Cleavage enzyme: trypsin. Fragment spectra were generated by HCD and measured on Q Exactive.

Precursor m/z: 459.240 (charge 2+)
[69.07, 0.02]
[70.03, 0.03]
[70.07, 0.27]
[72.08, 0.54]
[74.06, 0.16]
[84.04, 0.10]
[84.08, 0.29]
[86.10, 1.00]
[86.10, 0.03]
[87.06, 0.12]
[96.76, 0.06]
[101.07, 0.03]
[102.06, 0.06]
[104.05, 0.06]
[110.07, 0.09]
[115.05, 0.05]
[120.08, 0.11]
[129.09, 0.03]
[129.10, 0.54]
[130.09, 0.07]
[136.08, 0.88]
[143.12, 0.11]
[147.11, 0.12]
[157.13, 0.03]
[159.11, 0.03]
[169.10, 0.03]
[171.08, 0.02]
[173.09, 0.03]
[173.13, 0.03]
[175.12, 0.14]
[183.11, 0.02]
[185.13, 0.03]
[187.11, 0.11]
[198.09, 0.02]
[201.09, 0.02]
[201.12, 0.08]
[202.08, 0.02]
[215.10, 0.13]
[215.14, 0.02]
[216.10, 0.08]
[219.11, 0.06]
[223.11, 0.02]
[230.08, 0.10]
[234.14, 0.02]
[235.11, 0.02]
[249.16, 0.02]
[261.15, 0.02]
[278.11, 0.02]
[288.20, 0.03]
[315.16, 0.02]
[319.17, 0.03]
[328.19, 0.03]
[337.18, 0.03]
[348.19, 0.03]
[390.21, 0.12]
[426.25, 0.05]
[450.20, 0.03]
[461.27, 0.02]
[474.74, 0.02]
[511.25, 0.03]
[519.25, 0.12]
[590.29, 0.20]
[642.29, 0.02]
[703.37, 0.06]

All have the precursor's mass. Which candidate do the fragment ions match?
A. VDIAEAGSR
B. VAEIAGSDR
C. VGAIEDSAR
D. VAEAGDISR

Candidate A, VDIAEAGSR. Matched b and y ions stand at 8 for A, 1 for B, 1 for C and 1 for D.

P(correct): 99%
Interpreted peaks: 175.12 is y1, 319.17 is y3, 390.21 is y4, 519.25 is y5, 590.29 is y6, 703.37 is y7, 215.10 is b2, 328.19 is b3, 187.11 is a2, 198.09 is int(AGS-H2O), 216.10 is int(AGS), 72.08 is imm. V, 84.04 is imm. E-H2O, 86.10 is imm. L/I, 102.06 is imm. E